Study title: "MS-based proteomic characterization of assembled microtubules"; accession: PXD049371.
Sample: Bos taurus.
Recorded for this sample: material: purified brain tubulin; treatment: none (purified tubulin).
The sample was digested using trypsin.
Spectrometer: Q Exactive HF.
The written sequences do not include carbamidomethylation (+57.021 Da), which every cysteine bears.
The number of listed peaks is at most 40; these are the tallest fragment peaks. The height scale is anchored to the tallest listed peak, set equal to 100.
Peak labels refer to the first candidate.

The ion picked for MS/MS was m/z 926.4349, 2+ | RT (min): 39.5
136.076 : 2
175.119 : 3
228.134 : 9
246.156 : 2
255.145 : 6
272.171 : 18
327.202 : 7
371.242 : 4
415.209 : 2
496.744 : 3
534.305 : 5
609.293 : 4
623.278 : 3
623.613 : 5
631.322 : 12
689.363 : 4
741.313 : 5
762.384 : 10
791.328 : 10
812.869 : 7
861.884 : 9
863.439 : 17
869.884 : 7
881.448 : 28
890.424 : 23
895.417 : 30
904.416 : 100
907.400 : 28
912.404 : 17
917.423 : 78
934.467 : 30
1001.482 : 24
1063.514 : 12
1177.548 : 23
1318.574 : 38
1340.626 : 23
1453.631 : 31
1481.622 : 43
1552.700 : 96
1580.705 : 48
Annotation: none made
Top hit: not identified
Observed mass: 1850.855 Da